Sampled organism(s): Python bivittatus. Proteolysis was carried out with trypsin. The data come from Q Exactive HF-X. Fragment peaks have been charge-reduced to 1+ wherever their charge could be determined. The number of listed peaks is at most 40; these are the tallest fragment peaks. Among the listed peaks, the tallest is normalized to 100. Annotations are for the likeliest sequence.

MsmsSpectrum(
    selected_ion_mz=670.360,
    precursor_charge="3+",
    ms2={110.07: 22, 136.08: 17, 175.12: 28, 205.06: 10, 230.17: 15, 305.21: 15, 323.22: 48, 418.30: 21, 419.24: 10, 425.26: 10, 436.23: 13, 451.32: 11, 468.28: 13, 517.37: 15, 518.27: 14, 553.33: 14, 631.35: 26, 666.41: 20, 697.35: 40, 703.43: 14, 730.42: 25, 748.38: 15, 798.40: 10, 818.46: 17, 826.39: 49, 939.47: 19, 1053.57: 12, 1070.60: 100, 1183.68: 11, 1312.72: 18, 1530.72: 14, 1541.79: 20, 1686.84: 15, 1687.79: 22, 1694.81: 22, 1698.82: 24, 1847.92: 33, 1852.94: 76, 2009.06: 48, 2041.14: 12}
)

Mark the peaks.
175.12 is y1 +R; 518.27 is y4 +QQS; 631.35 is y5 +I; 730.42 is y6 +V; 418.30 is b1 +[+304.2071]-I; 517.37 is b2 +V; 703.43 is b4 +GE; 818.46 is b5 +D; 2009.06 is precursor; 305.21 is whole tag

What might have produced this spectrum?
#1 [+304.2071]-IVGEDSC[+57.0215]TLVIQQSR - firm

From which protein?
Titin (TTN, A0A9F5I8Y1), residues 15468 to 15482.

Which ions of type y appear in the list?
y1, y4, y5 and y6.

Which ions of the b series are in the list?
b1, b2, b4 and b5.